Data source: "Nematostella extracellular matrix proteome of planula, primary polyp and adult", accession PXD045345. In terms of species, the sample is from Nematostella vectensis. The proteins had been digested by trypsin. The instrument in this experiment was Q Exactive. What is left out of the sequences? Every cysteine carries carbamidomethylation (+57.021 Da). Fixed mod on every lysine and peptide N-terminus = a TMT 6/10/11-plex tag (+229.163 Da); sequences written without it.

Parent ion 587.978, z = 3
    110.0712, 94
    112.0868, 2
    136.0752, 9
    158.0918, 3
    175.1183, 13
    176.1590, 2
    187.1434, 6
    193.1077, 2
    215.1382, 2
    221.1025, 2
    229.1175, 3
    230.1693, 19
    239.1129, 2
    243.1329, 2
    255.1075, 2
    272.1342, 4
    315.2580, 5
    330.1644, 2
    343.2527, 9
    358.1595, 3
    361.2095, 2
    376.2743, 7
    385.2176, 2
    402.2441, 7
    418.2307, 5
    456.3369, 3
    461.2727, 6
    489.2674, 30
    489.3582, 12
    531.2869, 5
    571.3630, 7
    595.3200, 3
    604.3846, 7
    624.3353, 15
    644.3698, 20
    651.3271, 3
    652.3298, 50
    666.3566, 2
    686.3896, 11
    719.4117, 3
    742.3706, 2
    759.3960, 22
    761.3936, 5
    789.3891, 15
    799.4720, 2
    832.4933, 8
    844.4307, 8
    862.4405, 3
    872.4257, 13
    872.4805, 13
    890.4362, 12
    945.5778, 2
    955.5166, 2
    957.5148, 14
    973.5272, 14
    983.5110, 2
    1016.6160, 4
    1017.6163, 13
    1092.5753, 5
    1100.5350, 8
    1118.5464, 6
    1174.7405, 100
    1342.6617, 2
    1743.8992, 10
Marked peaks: 110.0712 Imm-H, 112.0868 Imm-R-NH3, 136.0752 Imm-Y, 158.0918 y1-NH3, 175.1183 y1, 187.1434 TI-CO internal, 215.1382 TI internal, 221.1025 HT-H2O internal, 229.1175 ID internal, 230.1693 whole tag, 239.1129 HT internal, 243.1329 LE internal, 272.1342 y2-NH3, 330.1644 TID internal, 358.1595 DLE internal, 361.2095 b1, 385.2176 y3-NH3, 402.2441 y3, 418.2307 b2, 461.2727 a3, 489.2674 b3, 531.2869 y4, 624.3353 a4, 644.3698 y5, 652.3298 b4, 742.3706 y6-NH3, 759.3960 y6, 761.3936 a5, 789.3891 b5, 862.4405 a6, 872.4257 b6-H2O, 872.4805 y7, 890.4362 b6, 955.5166 y8-H2O, 973.5272 y8, 1092.5753 y9-H2O, 1100.5350 b8-H2O, 1118.5464 b8, 1342.6617 b10-H2O
ID: MGAYHTIDLELNR
Confidence: almost certain, 99%
Alternatives: none close
Mods: only the fixed ones | Molecular formula: C74[13C]4H125N20[15N]O23S | Bond coverage: 11 of 12 | Precursor neutral mass: 1760.912 Da | Stretches of unproven order: L11-N12